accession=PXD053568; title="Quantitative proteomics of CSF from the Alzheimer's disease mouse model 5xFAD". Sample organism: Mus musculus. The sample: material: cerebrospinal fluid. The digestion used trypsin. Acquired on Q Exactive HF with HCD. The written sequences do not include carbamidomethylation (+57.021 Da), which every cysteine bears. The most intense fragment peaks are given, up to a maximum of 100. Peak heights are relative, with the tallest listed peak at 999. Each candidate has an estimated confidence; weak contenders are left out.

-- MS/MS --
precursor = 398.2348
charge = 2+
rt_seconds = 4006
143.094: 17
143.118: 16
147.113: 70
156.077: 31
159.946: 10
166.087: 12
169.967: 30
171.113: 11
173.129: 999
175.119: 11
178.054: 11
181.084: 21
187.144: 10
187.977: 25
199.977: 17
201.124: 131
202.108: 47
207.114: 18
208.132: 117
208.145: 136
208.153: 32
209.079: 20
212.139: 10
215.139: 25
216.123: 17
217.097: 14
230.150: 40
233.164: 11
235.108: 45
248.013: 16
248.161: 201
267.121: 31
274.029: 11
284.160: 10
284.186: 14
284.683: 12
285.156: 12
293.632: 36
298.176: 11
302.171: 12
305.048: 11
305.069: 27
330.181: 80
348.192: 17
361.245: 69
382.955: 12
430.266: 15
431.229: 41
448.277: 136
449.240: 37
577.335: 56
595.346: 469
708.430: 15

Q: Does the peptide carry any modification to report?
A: No.

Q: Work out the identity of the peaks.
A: {"y1 +K": 147.11, "y2 +T": 248.16, "y3 +L": 361.25, "y4 +S": 448.28, "y5 +F": 595.35, "y5++": 298.18, "y6 +L": 708.43, "b2 +SL": 201.12, "b3 +F": 348.19, "y2-H2O": 230.15, "y4-H2O": 430.27, "y5-H2O": 577.34, "b3-H2O": 330.18, "a2": 173.13, "int LT-CO": 187.14, "int FS-CO": 207.11, "int LT": 215.14, "int FS-H2O": 217.10, "int FS": 235.11, "int SLT-H2O": 284.16, "int SLT": 302.17, "int FSLT": 449.24}

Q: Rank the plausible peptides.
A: SLFSLTK [99%]

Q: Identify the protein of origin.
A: Plasminogen (Plg, P20918), residues 32 to 38.

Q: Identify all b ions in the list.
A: b2 and b3.

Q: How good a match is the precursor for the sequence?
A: Using the theoretical m/z of 398.2342, one obtains an error of +1.6 ppm.

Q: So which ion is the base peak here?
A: At m/z 173.129: a2, corresponding to the first 2 residues (SL), charge 1+, minus CO.